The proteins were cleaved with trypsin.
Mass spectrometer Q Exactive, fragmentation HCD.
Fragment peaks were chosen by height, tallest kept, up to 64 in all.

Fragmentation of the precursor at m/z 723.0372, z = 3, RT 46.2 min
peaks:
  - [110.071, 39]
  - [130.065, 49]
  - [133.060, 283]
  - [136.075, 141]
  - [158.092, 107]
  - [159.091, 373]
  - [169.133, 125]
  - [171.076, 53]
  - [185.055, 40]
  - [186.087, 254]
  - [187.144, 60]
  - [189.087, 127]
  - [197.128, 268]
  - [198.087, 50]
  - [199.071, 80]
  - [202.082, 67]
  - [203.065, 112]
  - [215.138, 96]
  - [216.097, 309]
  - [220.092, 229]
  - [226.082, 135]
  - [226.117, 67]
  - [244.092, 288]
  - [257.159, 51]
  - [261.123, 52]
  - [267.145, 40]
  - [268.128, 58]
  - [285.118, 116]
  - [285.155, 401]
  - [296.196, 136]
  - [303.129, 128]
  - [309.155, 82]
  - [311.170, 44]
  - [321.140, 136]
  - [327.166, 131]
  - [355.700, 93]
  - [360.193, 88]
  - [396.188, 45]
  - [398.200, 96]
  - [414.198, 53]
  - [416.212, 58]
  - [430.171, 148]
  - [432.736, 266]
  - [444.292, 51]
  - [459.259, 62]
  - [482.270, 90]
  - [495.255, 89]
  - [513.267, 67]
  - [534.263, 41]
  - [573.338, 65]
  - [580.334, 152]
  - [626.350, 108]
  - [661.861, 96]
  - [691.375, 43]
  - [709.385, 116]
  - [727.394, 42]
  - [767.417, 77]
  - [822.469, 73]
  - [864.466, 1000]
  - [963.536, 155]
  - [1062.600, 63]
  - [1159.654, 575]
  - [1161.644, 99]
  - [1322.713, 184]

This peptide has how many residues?
The peptide has 19 residues.

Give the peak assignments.
- y4, 444.29
- y5, 573.34
- y6²⁺, 355.70
- y7, 767.42
- y8, 864.47
- y8²⁺, 432.74
- y9, 963.54
- y9²⁺, 482.27
- y10, 1062.60
- y11, 1159.65
- y11²⁺, 580.33
- y12, 1322.71
- y12²⁺, 661.86
- b2, 244.09
- b3, 430.17
- y1-NH3, 158.09
- b2-H2O, 226.08
- a2, 216.10
- int PV-CO, 169.13
- int TI-CO, 187.14
- int PV, 197.13
- int SN, 202.08
- int TI, 215.14
- int YP, 261.12
- int SNT-H2O, 285.12
- int PVV, 296.20
- int SNT, 303.13
- int YPV, 360.19
- int SNTI, 416.21
- int YPVV, 459.26
- int PGHEI, 534.26
- immonium H, 110.07
- immonium Y, 136.08
- immonium W, 159.09

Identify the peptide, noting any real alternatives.
NEWSNTIYPVVPGHEIVGR
Conf.: very strong, 99%
Other candidates: nothing close